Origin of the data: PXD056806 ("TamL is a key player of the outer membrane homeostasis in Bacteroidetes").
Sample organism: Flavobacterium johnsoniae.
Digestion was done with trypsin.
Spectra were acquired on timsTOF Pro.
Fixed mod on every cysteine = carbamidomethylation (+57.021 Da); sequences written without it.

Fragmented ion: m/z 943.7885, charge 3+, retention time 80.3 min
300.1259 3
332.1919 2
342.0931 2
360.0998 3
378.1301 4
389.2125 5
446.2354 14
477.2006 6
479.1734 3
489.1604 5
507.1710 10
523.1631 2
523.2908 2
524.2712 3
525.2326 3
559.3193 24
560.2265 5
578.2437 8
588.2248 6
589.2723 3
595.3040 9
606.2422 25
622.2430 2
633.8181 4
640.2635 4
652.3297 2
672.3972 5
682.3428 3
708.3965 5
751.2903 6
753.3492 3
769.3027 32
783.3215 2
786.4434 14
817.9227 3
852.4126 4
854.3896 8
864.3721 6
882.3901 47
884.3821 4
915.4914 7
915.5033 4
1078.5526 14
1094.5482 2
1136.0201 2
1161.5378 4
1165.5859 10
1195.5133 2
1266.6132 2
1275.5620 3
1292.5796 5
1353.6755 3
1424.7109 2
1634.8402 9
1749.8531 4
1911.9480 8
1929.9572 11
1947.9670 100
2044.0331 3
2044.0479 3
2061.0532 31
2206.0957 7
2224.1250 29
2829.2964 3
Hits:
  EDDFVYLPTDPLASTSYENILGGNAK 0.99
Molecular formula: C126H189N29O45 | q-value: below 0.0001 | Protein match: TonB-dependent Receptor Plug Domain (SAMN05444388_10978, A0A1M5S0F2) | Protein positions: 608-633 | Species: Flavobacterium johnsoniae | Precursor neutral mass: 2828.344 Da
Peak annotations: 332.1919 y3, 389.2125 y4, 446.2354 y5, 559.3193 y6, 672.3972 y7, 786.4434 y8, 915.4914 y9, 1078.5526 y10, 1165.5859 y11, 1266.6132 y12, 633.8181 y12²⁺, 1353.6755 y13, 1424.7109 y14, 1634.8402 y16, 817.9227 y16²⁺, 1749.8531 y17, 1947.9670 y19, 2061.0532 y20, 2224.1250 y21, 360.0998 b3, 507.1710 b4, 606.2422 b5, 769.3027 b6, 882.3901 b7, 1195.5133 b10, 1292.5796 b11, 1929.9572 y19-H2O, 2044.0331 y20-NH3, 2206.0957 y21-H2O, 342.0931 b3-H2O, 489.1604 b4-H2O, 588.2248 b5-H2O, 751.2903 b6-H2O, 864.3721 b7-H2O, 479.1734 a4, 578.2437 a5, 854.3896 a7, 378.1301 internal DDF, 477.2006 internal DDFV, 523.2908 internal FVYL, 524.2712 internal PTDPL, 525.2326 internal DFVY, 595.3040 internal PTDPLA